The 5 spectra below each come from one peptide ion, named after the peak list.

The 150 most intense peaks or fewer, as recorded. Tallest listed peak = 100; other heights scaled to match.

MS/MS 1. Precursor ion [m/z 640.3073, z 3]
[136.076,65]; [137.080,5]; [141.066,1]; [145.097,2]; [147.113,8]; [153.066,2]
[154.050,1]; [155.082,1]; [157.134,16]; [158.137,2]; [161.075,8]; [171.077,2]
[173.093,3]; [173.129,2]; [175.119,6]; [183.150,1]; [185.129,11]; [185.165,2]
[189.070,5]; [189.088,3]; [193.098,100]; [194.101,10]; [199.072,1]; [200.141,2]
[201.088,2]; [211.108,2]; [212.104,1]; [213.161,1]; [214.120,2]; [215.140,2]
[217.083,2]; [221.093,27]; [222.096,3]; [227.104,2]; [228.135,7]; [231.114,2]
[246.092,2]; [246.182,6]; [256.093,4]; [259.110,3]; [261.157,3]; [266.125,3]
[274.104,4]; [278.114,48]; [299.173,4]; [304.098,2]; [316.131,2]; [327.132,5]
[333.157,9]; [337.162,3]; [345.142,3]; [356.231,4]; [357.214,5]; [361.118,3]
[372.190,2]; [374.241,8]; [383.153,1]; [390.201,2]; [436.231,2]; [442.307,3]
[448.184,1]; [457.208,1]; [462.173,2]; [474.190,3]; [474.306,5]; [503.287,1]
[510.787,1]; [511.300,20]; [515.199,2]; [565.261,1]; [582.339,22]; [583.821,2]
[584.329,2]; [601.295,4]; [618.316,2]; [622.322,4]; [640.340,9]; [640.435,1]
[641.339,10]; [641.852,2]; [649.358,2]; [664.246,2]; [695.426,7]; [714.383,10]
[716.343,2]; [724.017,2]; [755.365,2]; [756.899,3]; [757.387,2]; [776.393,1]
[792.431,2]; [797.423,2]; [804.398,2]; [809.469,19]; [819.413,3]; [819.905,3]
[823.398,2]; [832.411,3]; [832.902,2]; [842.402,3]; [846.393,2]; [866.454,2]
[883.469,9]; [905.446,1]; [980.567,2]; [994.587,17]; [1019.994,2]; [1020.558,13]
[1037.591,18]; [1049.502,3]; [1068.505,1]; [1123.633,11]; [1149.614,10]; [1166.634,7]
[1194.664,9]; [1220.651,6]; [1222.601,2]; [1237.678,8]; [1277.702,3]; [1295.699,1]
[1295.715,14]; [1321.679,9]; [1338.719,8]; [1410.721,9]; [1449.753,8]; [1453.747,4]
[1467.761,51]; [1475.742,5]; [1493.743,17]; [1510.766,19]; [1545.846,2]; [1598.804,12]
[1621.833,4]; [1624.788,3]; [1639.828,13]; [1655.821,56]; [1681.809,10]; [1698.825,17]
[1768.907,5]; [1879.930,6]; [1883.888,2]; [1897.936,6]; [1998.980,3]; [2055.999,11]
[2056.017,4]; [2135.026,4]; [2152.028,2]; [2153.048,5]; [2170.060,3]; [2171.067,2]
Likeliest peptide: GYGMGDTAEGK(carb)NIAHQVK, probability 90%
Precursor error: -0.1 ppm | Residues the ladder does not order: G1-Y2
Assignments: 136.076 is imm Y; 137.080 is imm Y M+1; 145.097 is TA-28 internal; 147.113 is y1; 155.082 is TA-18 internal; 157.134 is IA-28 internal; 158.137 is IA-28 internal M+1; 161.075 is GM-28 internal; 173.093 is TA internal; 185.129 is IA internal; 189.070 is GM internal; 189.088 is DT-28 internal; 193.098 is a2; 194.101 is a2 M+1; 199.072 is DT-18 internal; 200.141 is NI-28 internal; 201.088 is AE internal; 217.083 is DT internal; 221.093 is b2; 222.096 is b2 M+1; 228.135 is NI internal; 246.092 is GMG internal; 246.182 is y2; 256.093 is GDT-18 internal; 266.125 is HQ internal; 274.104 is GDT internal; 278.114 is b3; 299.173 is NIA internal; 304.098 is MGD internal; 337.162 is AHQ internal; 345.142 is GDTA internal; 356.231 is y3-18; 357.214 is y3-17; 361.118 is GMGD internal; 374.241 is y3; 436.231 is NIAH internal; 510.787 is y9-17^2; 511.300 is y4; 582.339 is y5; 583.821 is y10^2; 584.329 is y10^2 M+1; 664.246 is b7-18; 695.426 is y6; 792.431 is y7-17; 809.469 is y7; 980.567 is y8; 1020.558 is y9-17; 1037.591 is y9; 1149.614 is y10-17; 1166.634 is y10; 1220.651 is y11-17; 1237.678 is y11; 1321.679 is y12-17; 1338.719 is y12; 1453.747 is y13; 1493.743 is y14-17; 1510.766 is y14; 1624.788 is y15-17; 1681.809 is y16-17; 1698.825 is y16

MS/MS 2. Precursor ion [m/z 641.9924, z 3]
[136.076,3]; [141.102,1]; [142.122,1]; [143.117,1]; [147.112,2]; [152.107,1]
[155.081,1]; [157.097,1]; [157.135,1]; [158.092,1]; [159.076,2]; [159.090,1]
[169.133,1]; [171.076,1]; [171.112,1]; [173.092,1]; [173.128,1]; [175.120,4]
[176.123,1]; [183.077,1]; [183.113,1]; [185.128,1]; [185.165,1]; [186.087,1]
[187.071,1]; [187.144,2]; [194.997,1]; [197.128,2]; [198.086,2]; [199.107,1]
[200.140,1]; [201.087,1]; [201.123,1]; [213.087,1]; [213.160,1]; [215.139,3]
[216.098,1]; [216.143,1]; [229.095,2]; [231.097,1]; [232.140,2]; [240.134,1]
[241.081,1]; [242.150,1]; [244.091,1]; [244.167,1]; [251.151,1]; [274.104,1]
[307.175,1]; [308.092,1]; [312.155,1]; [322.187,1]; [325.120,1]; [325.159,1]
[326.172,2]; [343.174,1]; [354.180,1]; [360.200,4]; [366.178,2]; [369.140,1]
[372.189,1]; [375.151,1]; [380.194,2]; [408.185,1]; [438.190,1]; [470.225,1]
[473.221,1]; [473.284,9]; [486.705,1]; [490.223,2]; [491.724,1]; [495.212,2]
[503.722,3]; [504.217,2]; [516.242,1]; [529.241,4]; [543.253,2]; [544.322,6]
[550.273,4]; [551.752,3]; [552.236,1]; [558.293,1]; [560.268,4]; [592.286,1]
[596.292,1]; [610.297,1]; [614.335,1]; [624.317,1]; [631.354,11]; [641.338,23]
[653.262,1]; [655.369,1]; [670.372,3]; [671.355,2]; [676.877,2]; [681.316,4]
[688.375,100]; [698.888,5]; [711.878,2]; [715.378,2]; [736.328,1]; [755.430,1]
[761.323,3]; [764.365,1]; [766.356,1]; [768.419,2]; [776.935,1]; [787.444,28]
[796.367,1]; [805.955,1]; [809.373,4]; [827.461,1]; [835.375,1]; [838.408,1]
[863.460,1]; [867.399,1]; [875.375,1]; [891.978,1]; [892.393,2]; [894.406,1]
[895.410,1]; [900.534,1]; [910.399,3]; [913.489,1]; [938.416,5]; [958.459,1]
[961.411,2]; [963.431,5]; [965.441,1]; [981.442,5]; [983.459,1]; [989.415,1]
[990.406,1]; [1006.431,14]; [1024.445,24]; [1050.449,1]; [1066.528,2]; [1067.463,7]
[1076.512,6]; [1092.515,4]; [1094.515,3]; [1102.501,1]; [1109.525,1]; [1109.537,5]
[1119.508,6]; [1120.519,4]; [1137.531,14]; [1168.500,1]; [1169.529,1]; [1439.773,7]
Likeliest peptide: EAK(carb)THGEGGNLVGSALQGR, probability 85%
Precursor error: -0.2 ppm | Residues the ladder does not order: E1-A2, T4-H5, G6-E7
Assignments: 157.097 is VG internal; 157.135 is AL-28 internal; 158.092 is y1-17; 159.076 is SA internal; 173.092 is a2; 175.120 is y1; 176.123 is y1 M+1; 183.077 is b2-18; 185.128 is AL internal; 185.165 is LV-28 internal; 186.087 is QG internal; 187.071 is GE internal; 198.086 is GSA-18 internal; 201.087 is b2; 213.160 is LV internal; 216.098 is GSA internal; 229.095 is GGN internal; 232.140 is y2; 242.150 is LQ internal; 244.091 is GEG internal; 307.175 is y6-18^2; 325.159 is b6-18^2; 343.174 is y3-17; 354.180 is b3-18; 360.200 is y3; 372.189 is b3; 473.284 is y4; 503.722 is b10-18^2; 504.217 is b10-17^2; 544.322 is y5; 560.268 is b11-18^2; 592.286 is b5-18; 610.297 is b5; 631.354 is y6; 671.355 is y7-17; 688.375 is y7; 787.444 is y8; 796.367 is b7; 835.375 is b8-18; 838.408 is b17-17^2; 892.393 is b9-18; 900.534 is y9; 910.399 is b9; 1006.431 is b10-18; 1024.445 is b10; 1109.537 is a11; 1137.531 is b11

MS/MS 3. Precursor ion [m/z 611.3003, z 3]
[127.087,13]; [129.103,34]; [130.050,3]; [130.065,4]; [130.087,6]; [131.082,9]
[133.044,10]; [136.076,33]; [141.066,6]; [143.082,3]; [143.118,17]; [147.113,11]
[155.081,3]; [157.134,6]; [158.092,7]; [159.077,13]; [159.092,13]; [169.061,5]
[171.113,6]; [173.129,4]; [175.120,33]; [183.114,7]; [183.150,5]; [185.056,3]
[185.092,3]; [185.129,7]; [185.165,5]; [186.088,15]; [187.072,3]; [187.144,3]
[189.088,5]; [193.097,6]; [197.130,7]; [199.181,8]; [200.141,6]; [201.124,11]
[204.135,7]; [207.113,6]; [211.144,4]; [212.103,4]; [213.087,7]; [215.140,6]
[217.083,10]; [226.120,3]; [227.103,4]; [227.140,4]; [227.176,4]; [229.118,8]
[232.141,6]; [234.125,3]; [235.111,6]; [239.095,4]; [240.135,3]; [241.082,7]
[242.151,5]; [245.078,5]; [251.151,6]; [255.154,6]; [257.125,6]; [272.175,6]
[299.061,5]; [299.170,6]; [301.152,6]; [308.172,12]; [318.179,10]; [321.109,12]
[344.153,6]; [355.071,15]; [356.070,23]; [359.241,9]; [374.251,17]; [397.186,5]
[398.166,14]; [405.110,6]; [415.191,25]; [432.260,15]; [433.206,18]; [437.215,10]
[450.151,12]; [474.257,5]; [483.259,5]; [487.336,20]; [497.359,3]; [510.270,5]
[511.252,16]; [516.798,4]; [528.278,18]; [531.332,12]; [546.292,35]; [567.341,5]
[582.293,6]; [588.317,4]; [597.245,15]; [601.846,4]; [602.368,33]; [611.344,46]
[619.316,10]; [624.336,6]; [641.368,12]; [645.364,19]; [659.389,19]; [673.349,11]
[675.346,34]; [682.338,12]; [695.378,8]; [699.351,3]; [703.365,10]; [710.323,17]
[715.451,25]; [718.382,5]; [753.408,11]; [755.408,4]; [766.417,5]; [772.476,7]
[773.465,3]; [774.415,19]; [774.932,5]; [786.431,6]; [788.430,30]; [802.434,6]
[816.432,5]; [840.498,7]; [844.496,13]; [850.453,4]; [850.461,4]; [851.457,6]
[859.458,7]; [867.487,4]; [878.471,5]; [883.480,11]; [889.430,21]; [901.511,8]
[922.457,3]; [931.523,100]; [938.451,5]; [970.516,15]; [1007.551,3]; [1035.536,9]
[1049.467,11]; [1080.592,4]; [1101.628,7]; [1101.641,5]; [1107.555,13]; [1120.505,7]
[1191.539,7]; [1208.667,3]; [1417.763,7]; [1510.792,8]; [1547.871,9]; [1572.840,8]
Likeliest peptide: SAANAIIAAC(cam)DEVLN(deam)NGK, probability 85% / SAANAIIAAC(cam)DEVLNN(deam)GK, probability 15%
These differ only in where the modification sits.
Precursor error: +0.5 ppm | Residues the ladder does not order: A3-N4
Assignments (best match): 129.103 is y1-18; 130.087 is y1-17; 131.082 is a2; 133.044 is imm C(cam); 141.066 is b2-18; 147.113 is y1; 159.077 is b2; 204.135 is y2; 212.103 is b3-18; 257.125 is AAN internal; 299.170 is NAI internal; 301.152 is y3-17; 318.179 is y3; 344.153 is b4; 397.186 is b5-18; 398.166 is b5-17; 405.110 is C(cam)DE internal; 415.191 is b5; 433.206 is y4; 510.270 is b6-18; 511.252 is b6-17; 528.278 is b6; 546.292 is y5; 582.293 is y17^3; 624.336 is b7-17; 641.368 is b7; 645.364 is y6; 695.378 is b8-17; 766.417 is b9-17; 774.415 is y7; 889.430 is y8; 1049.467 is y9; 1120.505 is y10; 1191.539 is y11

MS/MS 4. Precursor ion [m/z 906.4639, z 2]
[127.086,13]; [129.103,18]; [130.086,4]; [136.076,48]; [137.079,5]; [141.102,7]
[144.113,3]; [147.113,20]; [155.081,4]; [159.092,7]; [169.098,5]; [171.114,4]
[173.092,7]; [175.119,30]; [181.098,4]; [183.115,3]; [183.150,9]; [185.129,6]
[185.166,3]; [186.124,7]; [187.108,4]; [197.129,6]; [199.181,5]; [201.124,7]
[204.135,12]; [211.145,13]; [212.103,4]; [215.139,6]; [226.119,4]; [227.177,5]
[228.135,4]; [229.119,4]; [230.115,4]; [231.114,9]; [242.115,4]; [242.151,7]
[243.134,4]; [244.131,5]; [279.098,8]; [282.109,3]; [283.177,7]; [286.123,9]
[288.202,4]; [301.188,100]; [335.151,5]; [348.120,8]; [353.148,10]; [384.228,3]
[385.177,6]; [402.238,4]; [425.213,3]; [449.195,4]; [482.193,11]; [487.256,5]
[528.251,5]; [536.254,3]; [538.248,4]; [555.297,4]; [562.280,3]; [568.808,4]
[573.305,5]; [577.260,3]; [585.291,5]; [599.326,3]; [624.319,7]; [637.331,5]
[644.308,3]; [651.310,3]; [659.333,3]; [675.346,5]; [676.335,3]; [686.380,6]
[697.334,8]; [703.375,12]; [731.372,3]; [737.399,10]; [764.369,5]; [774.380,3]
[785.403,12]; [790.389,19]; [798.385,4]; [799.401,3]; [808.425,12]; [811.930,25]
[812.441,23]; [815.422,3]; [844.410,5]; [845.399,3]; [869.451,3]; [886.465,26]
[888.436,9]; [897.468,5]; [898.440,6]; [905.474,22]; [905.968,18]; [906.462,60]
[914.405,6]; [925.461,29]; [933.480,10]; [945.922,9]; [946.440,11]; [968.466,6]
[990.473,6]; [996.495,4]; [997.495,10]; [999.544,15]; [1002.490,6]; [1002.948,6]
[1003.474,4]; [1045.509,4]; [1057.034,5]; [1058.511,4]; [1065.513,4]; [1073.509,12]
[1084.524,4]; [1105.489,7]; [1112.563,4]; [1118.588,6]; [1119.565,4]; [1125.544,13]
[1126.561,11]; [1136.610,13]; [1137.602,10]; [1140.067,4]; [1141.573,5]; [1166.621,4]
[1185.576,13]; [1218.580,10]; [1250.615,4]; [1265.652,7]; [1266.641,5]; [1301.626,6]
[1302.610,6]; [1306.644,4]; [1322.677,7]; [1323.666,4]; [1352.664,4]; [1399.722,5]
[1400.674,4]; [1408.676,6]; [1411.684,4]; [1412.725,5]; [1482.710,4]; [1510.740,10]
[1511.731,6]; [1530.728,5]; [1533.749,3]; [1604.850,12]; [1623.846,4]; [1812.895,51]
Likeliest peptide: GMPLFEHIAELNGTPGK isolated at M+1, probability 99%
Residues the ladder does not order: G1-M2
Assignments: 129.103 is y1-18; 130.086 is y1-17; 147.113 is y1; 186.124 is y2-18; 187.108 is y2-17; 204.135 is y2; 283.177 is y3-18; 286.123 is b3; 301.188 is y3; 384.228 is y4-18; 402.238 is y4; 487.256 is PLFE internal; 568.808 is y11^2; 573.305 is y6; 624.319 is y12-18^2; 686.380 is y7; 737.399 is PLFEHI internal; 811.930 is y15^2; 812.441 is y15^2 M+1; 815.422 is y8; 886.465 is y9; 897.468 is a8; 905.968 is prec^2; 906.462 is prec^2 M+1; 925.461 is b8; 996.495 is b9; 997.495 is b9 M+1; 999.544 is y10; 1118.588 is y11-18; 1125.544 is b10; 1126.561 is b10 M+1; 1136.610 is y11; 1137.602 is y11 M+1; 1265.652 is y12; 1266.641 is y12 M+1; 1352.664 is b12; 1412.725 is y13; 1510.740 is b14; 1511.731 is b14 M+1; 1604.850 is y15-18

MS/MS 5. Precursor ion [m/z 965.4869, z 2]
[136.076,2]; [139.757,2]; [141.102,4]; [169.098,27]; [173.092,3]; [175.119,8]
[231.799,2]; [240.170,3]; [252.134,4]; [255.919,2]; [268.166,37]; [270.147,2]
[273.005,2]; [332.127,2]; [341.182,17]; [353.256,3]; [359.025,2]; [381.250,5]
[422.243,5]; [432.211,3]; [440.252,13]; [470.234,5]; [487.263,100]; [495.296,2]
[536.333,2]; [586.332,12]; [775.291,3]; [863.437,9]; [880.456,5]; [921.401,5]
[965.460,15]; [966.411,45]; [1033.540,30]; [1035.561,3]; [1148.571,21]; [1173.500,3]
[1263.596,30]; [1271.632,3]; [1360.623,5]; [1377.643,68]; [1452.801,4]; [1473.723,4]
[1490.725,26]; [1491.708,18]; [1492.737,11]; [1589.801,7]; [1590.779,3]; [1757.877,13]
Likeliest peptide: ATPAVINN(deam)DGLNYVPTNR, probability 98%
Precursor error: +0.0 ppm | Residues the ladder does not order: A1-T2, G10-L11, N12-Y13, P15-N17
Assignments: 136.076 is imm Y; 141.102 is PA-28 internal; 169.098 is PA internal; 173.092 is b2; 175.119 is y1; 252.134 is b3-18; 268.166 is PAV internal; 270.147 is b3; 341.182 is b4; 381.250 is PAVI internal; 422.243 is b5-18; 440.252 is b5; 470.234 is y4-17; 487.263 is y4; 495.296 is PAVIN internal; 586.332 is y5; 863.437 is y7; 1033.540 is y9; 1148.571 is y10; 1263.596 is y11; 1360.623 is y12-17; 1377.643 is y12; 1490.725 is y13; 1491.708 is y13 M+1; 1589.801 is y14; 1590.779 is y14 M+1; 1757.877 is y16

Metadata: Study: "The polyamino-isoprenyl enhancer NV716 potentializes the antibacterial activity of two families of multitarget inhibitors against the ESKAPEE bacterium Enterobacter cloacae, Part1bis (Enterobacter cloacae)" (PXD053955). The origin of the sample is Enterobacter cloacae. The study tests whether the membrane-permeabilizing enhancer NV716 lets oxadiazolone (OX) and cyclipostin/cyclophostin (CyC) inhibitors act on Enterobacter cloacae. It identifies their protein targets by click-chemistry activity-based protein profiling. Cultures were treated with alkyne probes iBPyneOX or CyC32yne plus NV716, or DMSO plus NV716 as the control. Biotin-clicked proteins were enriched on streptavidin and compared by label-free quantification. Proteins were proteolysed with trypsin. Spectra were acquired on Q Exactive Plus. Charge deconvolution was applied to those fragments whose charge was readable.